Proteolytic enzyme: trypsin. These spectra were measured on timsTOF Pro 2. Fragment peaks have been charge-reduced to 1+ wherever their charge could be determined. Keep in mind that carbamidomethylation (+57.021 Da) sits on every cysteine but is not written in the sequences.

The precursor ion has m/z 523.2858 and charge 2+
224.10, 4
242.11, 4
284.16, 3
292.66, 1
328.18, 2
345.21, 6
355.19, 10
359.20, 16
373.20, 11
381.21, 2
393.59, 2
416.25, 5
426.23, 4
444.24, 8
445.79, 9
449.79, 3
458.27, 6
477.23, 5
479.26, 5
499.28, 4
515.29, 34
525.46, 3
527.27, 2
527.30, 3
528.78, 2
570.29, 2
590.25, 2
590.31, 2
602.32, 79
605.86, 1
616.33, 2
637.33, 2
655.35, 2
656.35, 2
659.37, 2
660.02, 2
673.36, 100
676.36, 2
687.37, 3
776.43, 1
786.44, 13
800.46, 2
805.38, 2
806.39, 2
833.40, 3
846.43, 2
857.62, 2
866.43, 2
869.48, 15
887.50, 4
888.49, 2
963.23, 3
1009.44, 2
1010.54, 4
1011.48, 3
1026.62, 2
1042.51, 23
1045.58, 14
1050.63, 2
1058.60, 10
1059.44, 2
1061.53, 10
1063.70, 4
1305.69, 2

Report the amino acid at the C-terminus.
R = arginine.

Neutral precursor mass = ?
The m/z less the proton mass (1.00728), all multiplied by 2, is 1044.557 Da.

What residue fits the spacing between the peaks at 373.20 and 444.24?
With a residue mass of 71.04, alanine (A) matches the gap of 71.04.

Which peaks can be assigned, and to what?
359.20 is y3+ +PSR, 458.27 is y4+ +V, 515.29 is y5+ +G, 602.32 is y6+ +S, 673.36 is y7+ +A, 786.44 is y8+ +L, 887.50 is y9+ +T, 373.20 is b4+, 444.24 is b5+ +A, 687.37 is b8+ +SGV, 292.66 is y6-H2O++, 655.35 is y7-H2O+, 328.18 is y7-H2O++, 869.48 is y9-H2O+, 242.11 is b3-H2O+, 355.19 is b4-H2O+, 426.23 is b5-H2O+, 570.29 is b7-H2O+, 345.21 is a4+, 416.25 is a5+, 659.37 is a8+, 284.16 is VPS internal

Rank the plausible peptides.
1. ASTLASGVPSR | 99%